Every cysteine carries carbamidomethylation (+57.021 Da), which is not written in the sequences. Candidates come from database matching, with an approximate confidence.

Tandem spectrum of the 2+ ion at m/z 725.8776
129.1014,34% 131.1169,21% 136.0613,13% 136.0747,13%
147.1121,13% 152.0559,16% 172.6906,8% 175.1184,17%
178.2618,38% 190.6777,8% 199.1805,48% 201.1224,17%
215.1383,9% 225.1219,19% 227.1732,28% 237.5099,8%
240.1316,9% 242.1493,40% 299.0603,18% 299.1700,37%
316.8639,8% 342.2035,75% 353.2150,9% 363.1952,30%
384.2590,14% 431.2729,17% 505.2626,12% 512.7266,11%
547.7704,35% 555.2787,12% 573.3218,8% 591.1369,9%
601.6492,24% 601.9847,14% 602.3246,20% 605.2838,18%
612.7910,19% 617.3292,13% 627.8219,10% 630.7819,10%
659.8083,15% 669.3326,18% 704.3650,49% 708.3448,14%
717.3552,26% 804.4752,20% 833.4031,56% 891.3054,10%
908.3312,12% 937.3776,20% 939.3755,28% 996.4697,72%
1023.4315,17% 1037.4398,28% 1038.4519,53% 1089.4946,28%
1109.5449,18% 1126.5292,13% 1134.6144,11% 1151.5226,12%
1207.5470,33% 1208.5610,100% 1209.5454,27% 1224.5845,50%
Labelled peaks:
m/z 342.2035: b3
m/z 996.4697: y8
m/z 833.4031: y7
m/z 1224.5845: y10
m/z 704.3650: y6
m/z 199.1805: a2
m/z 129.1014: y1-18
m/z 1207.5470: y10-17
m/z 227.1732: b2
m/z 717.3552: precursor-17^2
m/z 612.7910: y10^2
m/z 1109.5449: y9
m/z 669.3326: y11^2
m/z 431.2729: y3
m/z 136.0747: Y immonium
m/z 617.3292: y5
m/z 147.1121: y1
m/z 555.2787: y9^2
m/z 505.2626: int. LDLY
Peptide: LLDLYESADRQK
Probability: 99%
PTMs: none; Precursor error: -3.9 ppm; Matched intensity: 40%; Taxon: Mus musculus; Observed mass: 1449.741 Da; Residues the ladder does not order: A8-D9, R10-Q11

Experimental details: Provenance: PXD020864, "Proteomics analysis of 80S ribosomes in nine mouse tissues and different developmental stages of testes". The sample originates from Mus musculus. Recorded for this sample: material: kidney; time: adult; extract: 80S ribosome (monosome) proteins. Protease: trypsin. Peptides were fragmented with HCD and the spectra were recorded on Orbitrap Fusion Lumos.